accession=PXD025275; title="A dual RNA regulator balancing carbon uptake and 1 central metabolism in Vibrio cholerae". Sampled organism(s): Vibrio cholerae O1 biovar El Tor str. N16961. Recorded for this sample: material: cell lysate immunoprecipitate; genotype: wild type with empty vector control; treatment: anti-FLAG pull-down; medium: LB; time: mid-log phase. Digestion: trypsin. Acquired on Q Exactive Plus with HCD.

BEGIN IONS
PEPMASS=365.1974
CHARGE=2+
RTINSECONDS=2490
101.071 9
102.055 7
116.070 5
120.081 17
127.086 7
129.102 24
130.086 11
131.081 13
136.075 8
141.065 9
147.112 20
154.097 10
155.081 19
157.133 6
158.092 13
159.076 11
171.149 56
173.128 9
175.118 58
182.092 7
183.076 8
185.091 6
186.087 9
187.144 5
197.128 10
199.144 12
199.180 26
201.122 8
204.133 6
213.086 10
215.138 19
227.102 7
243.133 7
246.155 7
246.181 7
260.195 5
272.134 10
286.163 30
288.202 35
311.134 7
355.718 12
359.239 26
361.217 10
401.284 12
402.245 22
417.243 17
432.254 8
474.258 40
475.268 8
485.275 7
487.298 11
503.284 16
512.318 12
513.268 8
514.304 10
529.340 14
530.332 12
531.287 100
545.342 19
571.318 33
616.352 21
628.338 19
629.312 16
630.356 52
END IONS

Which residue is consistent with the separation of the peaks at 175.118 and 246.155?
Gap 71.037: alanine (A), residue mass 71.037.

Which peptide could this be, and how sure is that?
  TGPDLAR (0.99)

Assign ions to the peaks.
[(175.118, "y1 +R"), (246.155, "y2 +A"), (359.239, "y3 +L"), (571.318, "y5 +PD"), (286.163, "y5^2+"), (628.338, "y6 +G"), (159.076, "b2 +TG"), (158.092, "y1-NH3"), (141.065, "b2-H2O"), (131.081, "a2")]

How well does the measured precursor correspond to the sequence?
The expected m/z is 365.1981, making the error -2.0 ppm.

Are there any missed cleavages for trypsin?
Count: 0.